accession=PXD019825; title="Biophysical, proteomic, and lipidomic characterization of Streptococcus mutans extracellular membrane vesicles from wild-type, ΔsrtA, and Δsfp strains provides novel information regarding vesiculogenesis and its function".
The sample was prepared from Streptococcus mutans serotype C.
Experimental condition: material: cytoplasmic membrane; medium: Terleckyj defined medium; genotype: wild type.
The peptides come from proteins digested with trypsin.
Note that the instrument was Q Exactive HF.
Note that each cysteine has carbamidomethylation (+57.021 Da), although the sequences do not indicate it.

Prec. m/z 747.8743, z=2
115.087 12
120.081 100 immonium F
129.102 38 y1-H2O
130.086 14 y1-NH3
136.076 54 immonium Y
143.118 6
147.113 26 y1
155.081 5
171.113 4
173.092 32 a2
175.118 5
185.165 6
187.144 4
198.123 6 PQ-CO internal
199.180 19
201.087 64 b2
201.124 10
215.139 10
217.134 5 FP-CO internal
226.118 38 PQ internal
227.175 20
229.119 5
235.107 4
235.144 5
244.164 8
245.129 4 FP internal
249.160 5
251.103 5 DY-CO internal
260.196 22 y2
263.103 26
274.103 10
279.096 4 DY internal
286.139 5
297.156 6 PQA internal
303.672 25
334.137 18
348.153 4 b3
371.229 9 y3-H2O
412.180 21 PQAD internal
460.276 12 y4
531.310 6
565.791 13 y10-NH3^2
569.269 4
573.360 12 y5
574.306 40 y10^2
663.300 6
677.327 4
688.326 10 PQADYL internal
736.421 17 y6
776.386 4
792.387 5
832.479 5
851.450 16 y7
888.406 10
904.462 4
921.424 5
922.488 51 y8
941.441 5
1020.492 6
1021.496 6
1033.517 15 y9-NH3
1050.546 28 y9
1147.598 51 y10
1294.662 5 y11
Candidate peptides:
- AEFPQADYLAELK (99%)
Share of listed intensity explained: 72%
Measured neutral mass: 1493.734 Da
Order not fixed by the main ion series: A1-E2, A10-E11